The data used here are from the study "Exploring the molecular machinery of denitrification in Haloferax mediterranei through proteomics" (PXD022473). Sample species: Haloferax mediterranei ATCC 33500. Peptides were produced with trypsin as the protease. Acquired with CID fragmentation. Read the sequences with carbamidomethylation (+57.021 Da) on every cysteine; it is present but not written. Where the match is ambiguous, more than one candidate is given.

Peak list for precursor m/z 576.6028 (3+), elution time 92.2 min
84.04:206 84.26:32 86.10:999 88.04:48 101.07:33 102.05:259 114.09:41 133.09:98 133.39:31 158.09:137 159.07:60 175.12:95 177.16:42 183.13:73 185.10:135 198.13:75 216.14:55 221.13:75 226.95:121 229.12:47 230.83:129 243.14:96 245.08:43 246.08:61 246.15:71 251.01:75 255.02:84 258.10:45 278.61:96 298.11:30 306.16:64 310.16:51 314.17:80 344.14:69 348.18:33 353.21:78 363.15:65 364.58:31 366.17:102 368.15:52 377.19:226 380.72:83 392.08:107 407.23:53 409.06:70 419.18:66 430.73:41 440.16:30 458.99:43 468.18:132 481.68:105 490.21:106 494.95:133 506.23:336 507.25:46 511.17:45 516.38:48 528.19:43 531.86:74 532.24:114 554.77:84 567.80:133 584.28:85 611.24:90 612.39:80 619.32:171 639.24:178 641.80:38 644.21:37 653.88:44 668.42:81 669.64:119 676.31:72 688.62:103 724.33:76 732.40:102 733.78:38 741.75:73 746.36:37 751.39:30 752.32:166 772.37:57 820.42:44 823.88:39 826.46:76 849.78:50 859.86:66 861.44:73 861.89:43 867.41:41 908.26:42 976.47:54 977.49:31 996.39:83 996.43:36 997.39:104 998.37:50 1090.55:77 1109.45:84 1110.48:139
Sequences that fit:
#1 [Formyl]-HDTEQIDELLEAMR (0.75)
#2 HDT[Formyl]EQIDELLEAMR (0.10)
Protein's organism: Haloferax mediterranei
Neutral mass: 1726.787 Da
Peak annotations under the best match: 175.12 [y1], 306.16 [y2], 377.19 [y3], 506.23 [y4], 619.32 [y5], 310.16 [y5²⁺], 732.40 [y6], 861.44 [y7], 976.47 [y8], 511.17 [b4], 639.24 [b5], 752.32 [b6], 996.39 [b8], 1109.45 [b9], 676.31 [b11²⁺], 158.09 [y1-NH3], 368.15 [b6-NH3²⁺], 611.24 [a5], 724.33 [a6], 314.17 [internal-LEA], 84.04 [immonium E-H2O], 86.10 [immonium L/I], 88.04 [immonium D], 101.07 [immonium Q], 102.05 [immonium E]